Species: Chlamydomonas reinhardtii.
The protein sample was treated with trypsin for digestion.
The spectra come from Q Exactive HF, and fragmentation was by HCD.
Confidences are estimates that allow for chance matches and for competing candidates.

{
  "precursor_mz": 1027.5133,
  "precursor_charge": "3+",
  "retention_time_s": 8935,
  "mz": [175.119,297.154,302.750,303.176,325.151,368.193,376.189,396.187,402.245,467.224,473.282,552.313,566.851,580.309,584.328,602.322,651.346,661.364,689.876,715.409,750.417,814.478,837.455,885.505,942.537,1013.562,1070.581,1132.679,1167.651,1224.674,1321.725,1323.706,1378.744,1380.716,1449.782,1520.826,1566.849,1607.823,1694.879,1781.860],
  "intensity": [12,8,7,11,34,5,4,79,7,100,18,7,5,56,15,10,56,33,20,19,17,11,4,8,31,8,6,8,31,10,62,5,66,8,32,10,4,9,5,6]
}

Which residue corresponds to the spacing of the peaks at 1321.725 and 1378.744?
Between the peaks lies a gap of 57.019, matching glycine (G), for which the residue mass is 57.021.

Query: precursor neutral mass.
Using (m/z − 1.00728) × 3, the mass is 3079.518 Da.

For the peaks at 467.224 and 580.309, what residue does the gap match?
The step is 113.085; leucine or isoleucine (L/I) has residue mass 113.084 and matches it.

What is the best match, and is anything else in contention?
[-17.0265]-QAAAAAIAVSSGSGSSSSSAAGPGPGAGAVLEAVQR
Estimated confidence: 99%
Not ruled out: none in contention

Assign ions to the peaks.
175.12 y1; 303.18 y2; 402.25 y3; 473.28 y4; 602.32 y5; 715.41 y6; 814.48 y7; 942.54 y9; 1167.65 y12; 584.33 y12^2+; 1224.67 y13; 1321.73 y14; 661.36 y14^2+; 1378.74 y15; 689.88 y15^2+; 1449.78 y16; 1520.83 y17; 1694.88 y19; 325.15 b4; 396.19 b5; 467.22 b6; 580.31 b7; 651.35 b8; 750.42 b9; 837.46 b10; 297.15 a4; 368.19 a5; 552.31 a7

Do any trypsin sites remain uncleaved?
Zero missed sites.

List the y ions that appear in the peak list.
y1, y2, y3, y4, y5, y6, y7, y9, y12, y13, y14, y15, y16, y17 and y19.

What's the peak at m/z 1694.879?
m/z 1694.879 is due to y19, that is, the last 19 residues (SSAAGPGPGAGAVLEAVQR), charge 1+.

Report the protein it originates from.
Uncharacterized protein (CHLRE_02g144001v5, A0A2K3E3X1), residues 843 to 878.